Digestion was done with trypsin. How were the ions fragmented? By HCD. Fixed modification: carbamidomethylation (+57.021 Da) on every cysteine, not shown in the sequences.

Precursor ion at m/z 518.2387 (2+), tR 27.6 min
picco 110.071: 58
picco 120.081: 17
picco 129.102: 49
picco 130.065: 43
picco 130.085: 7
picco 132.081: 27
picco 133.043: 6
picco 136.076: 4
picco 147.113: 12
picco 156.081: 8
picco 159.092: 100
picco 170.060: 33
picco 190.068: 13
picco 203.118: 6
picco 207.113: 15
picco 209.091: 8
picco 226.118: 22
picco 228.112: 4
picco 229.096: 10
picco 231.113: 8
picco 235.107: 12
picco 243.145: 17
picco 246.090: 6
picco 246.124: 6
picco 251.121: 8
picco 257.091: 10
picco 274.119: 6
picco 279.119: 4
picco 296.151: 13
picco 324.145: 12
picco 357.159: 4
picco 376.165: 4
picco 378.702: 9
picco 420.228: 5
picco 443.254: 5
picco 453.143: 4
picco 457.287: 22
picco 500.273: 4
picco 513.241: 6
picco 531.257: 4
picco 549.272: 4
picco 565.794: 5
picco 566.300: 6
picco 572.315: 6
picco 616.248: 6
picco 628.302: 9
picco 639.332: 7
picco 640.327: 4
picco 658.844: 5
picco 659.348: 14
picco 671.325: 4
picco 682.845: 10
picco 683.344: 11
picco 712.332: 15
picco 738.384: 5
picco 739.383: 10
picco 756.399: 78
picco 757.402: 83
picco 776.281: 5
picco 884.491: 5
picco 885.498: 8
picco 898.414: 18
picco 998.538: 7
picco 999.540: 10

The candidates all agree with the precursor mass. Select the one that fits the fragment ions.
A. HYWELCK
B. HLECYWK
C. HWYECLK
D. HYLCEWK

Select C (HWYECLK).

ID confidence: firm
Ions assigned:
m/z 110.071: imm. H
m/z 129.102: y1-H2O
m/z 130.085: y1-NH3
m/z 133.043: imm. C(cam)
m/z 136.076: imm. Y
m/z 147.113: y1
m/z 159.092: imm. W
m/z 296.151: a2
m/z 324.145: b2
m/z 420.228: y3
m/z 453.143: internal YEC
m/z 531.257: y4-H2O
m/z 549.272: y4
m/z 616.248: b4
m/z 712.332: y5
m/z 776.281: b5
m/z 898.414: y6
Likely co-fragmented peptide: WSFMNKPSDGRPK/3 at m/z 517.26, with b2 274.119, y4 457.287, y5 572.315, y6 659.348, y7 756.399, y8 884.491, y9 998.538